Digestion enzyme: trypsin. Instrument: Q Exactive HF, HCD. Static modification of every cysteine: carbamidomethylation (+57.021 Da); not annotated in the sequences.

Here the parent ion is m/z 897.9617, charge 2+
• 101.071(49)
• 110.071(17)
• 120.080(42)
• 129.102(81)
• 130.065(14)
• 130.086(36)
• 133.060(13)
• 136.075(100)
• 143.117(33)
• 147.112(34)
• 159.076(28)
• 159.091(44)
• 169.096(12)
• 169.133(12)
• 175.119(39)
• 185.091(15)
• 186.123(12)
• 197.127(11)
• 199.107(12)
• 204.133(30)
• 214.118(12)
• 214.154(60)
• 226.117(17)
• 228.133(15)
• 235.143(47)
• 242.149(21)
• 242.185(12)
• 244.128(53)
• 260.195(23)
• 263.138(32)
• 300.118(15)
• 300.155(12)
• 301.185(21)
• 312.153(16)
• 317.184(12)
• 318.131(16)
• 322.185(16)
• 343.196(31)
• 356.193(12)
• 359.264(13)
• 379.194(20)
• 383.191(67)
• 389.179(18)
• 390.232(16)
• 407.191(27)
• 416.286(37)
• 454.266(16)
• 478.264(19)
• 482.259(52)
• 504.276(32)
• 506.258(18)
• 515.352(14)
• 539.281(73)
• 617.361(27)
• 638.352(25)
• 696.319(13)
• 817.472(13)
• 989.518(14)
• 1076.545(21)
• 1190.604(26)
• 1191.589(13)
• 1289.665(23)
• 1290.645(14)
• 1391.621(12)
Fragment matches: -
Best match: not identified